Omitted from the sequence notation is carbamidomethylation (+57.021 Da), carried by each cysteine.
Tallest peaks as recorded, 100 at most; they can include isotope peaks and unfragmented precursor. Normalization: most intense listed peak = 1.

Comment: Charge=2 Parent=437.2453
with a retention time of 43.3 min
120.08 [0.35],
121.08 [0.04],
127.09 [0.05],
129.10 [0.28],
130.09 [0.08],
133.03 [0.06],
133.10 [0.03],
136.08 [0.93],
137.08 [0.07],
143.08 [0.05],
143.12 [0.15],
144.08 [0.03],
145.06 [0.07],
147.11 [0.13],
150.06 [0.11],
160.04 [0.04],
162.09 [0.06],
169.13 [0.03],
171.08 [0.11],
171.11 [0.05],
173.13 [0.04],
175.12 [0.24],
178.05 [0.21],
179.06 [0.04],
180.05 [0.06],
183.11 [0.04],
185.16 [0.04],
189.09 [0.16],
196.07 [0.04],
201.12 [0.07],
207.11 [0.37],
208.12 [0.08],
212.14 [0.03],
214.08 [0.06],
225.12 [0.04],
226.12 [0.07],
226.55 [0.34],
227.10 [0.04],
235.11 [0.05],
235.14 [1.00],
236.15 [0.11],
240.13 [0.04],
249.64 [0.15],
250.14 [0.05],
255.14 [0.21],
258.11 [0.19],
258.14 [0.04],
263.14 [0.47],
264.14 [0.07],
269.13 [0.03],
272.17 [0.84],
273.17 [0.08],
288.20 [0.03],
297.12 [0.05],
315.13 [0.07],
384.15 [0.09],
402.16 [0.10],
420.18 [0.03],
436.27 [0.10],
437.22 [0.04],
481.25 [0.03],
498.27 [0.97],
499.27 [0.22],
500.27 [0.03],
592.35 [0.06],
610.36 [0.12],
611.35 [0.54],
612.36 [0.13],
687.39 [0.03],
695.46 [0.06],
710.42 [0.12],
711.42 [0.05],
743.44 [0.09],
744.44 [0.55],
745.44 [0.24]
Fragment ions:
175.12 → y1 +R
272.17 → y2 +P
498.27 → y4 +PE
249.64 → y4^2
611.35 → y5 +I
710.42 → y6 +V
263.14 → b2 +YV
255.14 → y2-NH3
481.25 → y4-NH3
235.14 → a2
227.10 → internal PE
136.08 → imm Y
137.08 → imm Y M+1
236.15 → a2 M+1
250.14 → y4^2 M+1
264.14 → b2 M+1
273.17 → y2 M+1
499.27 → y4 M+1
612.36 → y5 M+1
711.42 → y6 M+1
Putative IDs:
1) YVIPEPR, probability 98%
Modified residues: none; Precursor mass error: +0.5 ppm; Intensity explained: 54%; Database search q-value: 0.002; Protein match: Aspartate 1-decarboxylase (panD, A0ABX5QRT4); Protein positions: 58-64; Protein's organism: Fervidobacterium changbaicum

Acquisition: Sampled organism(s): Fervidobacterium changbaicum. Conditions of this sample: strain: CBS-1; genome: CP026721. Proteolysis: trypsin. The mass spectrometer was Orbitrap Exploris 480.